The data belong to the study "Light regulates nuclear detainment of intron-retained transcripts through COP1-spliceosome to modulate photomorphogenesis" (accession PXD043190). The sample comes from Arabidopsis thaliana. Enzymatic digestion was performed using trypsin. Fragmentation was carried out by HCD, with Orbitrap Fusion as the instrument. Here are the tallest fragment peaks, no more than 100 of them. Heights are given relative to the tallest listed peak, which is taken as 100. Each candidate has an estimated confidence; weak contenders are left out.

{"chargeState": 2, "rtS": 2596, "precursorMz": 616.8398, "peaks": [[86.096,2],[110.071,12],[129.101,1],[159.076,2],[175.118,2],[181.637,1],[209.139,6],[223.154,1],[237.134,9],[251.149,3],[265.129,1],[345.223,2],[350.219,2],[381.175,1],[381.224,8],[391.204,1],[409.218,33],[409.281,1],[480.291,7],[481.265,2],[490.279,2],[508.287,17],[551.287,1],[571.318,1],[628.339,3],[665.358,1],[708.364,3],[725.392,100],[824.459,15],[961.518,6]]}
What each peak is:
* 175.12 = y1
* 345.22 = y3
* 571.32 = y5
* 628.34 = y6
* 725.39 = y7
* 824.46 = y8
* 961.52 = y9
* 481.27 = y9^2
* 159.08 = b2
* 409.22 = b4
* 508.29 = b5
* 708.36 = y7-17
* 391.20 = b4-18
* 490.28 = b5-18
* 381.22 = a4
* 480.29 = a5
* 209.14 = HV-28 internal
* 223.15 = IH-28 internal
* 237.13 = HV internal
* 251.15 = IH internal
* 350.22 = IHV internal
* 381.18 = PGPE internal
* 86.10 = Imm-L/I
* 110.07 = Imm-H
Candidate: SAIHVPGPEVAR
Conf.: 99%
Modified residues: none | Precursor mass error: -1.8 ppm | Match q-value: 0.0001 | Neutral mass: 1231.665 Da | Termini: one end was not made by the enzyme